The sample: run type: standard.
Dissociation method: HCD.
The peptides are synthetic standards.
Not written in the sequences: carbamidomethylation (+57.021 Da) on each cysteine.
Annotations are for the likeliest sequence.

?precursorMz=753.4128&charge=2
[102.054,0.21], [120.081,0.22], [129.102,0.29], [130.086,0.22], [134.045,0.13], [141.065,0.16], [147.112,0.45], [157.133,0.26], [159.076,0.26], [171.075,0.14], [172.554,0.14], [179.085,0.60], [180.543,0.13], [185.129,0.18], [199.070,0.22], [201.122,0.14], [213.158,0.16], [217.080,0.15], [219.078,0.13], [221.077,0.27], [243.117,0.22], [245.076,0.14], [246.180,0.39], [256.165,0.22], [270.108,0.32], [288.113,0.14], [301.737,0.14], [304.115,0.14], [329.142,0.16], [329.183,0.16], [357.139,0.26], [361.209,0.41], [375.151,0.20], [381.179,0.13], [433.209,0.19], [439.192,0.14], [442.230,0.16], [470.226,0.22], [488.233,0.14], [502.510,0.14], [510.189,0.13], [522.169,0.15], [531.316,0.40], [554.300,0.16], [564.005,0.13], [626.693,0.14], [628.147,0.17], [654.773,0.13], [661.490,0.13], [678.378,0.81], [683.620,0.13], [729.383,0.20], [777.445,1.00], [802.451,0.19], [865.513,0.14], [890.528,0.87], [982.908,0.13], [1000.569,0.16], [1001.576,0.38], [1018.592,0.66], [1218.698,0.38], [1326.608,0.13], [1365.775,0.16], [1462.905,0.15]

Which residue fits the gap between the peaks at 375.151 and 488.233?
The distance between the peaks is 113.082, which fits the residue mass of leucine or isoleucine (L/I), 113.084.

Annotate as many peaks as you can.
777.445 = y7 | 890.528 = y8 | 678.378 = y6 | 1018.592 = y9 | 147.112 = y1 | 361.209 = y3 | 531.316 = y5 | 246.180 = y2 | 1001.576 = y9-NH3 | 1218.698 = y11 | 270.108 = b3-H2O | 129.102 = y1-H2O | 159.076 = b2 | 357.139 = b4-H2O | 120.081 = Imm-F | 130.086 = y1-NH3 | 199.070 = int SE-H2O | 470.226 = b5-H2O | 102.054 = Imm-E | 729.383 = b7 | 375.151 = b4 | 433.209 = int FGID | 141.065 = b2-H2O | 1000.569 = y9-H2O | 329.183 = int SLQ | 213.158 = int LV | 217.080 = int SE | 288.113 = b3 | 201.122 = int SL | 304.115 = int SES | 488.233 = b5

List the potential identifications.
  ASESLQLVFGIDVK: firm, 99%

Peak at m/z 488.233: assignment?
Ion b5 is the peak at m/z 488.233: the first 5 residues (ASESL), charge 1+.

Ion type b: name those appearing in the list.
b2, b3, b4, b5 and b7.